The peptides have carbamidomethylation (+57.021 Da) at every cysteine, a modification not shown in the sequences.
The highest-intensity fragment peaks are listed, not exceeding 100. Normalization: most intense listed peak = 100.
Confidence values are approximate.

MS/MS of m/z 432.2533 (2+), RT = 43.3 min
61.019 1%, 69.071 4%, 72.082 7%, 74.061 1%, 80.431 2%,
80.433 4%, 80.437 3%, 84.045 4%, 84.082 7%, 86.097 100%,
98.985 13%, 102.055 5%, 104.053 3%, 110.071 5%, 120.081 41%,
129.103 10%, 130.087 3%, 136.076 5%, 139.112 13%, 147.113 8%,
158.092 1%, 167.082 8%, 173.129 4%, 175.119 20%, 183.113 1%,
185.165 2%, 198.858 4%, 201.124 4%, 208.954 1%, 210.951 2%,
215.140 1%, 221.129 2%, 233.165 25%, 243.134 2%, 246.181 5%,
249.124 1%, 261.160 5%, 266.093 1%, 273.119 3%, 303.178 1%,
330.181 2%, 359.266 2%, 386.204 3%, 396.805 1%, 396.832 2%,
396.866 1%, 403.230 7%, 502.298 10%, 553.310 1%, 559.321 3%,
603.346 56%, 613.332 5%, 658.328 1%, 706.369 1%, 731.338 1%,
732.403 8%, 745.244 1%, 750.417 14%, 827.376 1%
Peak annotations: y1 +R 175.12, y3 +ID 403.23, y4 +V 502.30, y5 +T 603.35, y6 +F 750.42, b2 +IF 261.16, y1-NH3 158.09, y2-NH3 273.12, y3-NH3 386.20, y6-H2O 732.40, a2 233.17, internal-TV-CO 173.13, internal-TV-H2O 183.11, internal-TV 201.12, internal-FT-CO 221.13, internal-FT 249.12, imm. V 72.08, imm. T 74.06, imm. L/I 86.10, imm. F 120.08
Proposed peptide: IFTVIDR
Match confidence: very strong
Could also be: none
Theoretical neutral mass: 862.4913 Da
Error: +0.9 ppm
Share of listed intensity explained: 69%
Bond coverage: 5 of 6
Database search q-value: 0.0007
Precursor neutral mass: 862.492 Da
Residues whose order the peaks leave open: I5-D6

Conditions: The sample derives from Schistosoma mansoni. Sample details: material: esophageal fragment; time: adult, 45 days after mouse infection. Protein cleavage by trypsin.